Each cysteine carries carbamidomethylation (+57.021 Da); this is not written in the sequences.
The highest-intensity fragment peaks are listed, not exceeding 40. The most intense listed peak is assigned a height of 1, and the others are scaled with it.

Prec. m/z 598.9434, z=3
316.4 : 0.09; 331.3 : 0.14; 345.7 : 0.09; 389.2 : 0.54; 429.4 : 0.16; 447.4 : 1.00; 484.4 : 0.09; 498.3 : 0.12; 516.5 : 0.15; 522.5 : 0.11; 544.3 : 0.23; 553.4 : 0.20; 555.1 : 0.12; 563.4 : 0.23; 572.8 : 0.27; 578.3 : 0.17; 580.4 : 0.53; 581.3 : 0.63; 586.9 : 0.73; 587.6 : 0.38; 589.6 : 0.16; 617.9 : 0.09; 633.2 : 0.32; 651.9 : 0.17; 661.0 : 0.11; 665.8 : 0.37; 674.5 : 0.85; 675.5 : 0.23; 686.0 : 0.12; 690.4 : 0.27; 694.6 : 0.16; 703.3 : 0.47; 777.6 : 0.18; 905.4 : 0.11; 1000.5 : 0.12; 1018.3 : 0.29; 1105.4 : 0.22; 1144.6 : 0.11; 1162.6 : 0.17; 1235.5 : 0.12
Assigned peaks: nothing assigned
What it could be: unknown
Neutral mass: 1793.808 Da

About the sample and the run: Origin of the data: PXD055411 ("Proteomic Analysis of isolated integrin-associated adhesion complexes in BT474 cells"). Sample organism: Homo sapiens. Integrin-associated adhesion complexes were isolated from HER2-positive BT474 breast cancer cells plated on different extracellular matrix substrates (fibronectin, collagen, latency-associated peptide) and analysed by proteomics. The study relates to adhesion and receptor trafficking in the context of trastuzumab response, with repeated independent experiments each run as several fractions. Conditions of this sample: strain: BT474; material: isolated integrin-associated adhesion complexes. The data come from LTQ FT. Fragments were measured at unit resolution, so match them within 0.5 m/z.